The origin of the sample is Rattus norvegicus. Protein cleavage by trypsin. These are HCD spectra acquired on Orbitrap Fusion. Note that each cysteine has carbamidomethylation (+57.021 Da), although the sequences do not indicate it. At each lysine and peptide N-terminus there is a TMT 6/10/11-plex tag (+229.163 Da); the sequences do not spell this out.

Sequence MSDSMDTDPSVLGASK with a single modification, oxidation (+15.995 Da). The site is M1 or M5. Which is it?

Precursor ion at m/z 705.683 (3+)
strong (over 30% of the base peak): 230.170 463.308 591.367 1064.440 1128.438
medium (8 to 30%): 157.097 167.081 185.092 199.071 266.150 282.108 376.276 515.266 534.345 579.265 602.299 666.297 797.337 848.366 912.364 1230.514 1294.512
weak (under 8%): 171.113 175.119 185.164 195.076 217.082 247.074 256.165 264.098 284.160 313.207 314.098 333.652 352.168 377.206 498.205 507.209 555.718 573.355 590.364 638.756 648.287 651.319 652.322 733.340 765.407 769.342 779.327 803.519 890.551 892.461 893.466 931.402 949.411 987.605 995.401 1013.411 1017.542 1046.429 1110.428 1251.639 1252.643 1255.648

The modified residue is M1: M[+15.9949]SDSMDTDPSVLGASK. b1 at 377.206, b3 at 579.265 and b4 at 666.297: consistent with M1, not with M5.

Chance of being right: 99%
Identified fragments: {"376.276": "y1 +K", "463.308": "y2 +S", "534.345": "y3 +A", "591.367": "y4 +G", "803.519": "y6 +VL", "890.551": "y7 +S", "987.605": "y8 +P", "377.206": "b1 +M[+15.9949]", "579.265": "b3 +SD", "666.297": "b4 +S", "797.337": "b5 +M", "912.364": "b6 +D", "1013.411": "b7 +T", "1128.438": "b8 +D", "573.355": "y4-H2O", "515.266": "b3-CH4SO", "602.299": "b4-CH4SO", "648.287": "b4-H2O", "733.340": "b5-CH4SO", "779.327": "b5-H2O", "848.366": "b6-CH4SO", "949.411": "b7-CH4SO", "995.401": "b7-H2O", "1064.440": "b8-CH4SO", "1110.428": "b8-H2O", "1294.512": "b10-H2O", "769.342": "a5", "157.097": "internal PS-CO", "167.081": "internal PS-H2O", "171.113": "internal LG", "185.092": "internal PS", "199.071": "internal DT-H2O", "217.082": "internal DT", "247.074": "internal MD", "266.150": "internal PSV-H2O", "284.160": "internal PSV", "230.170": "tag ion"}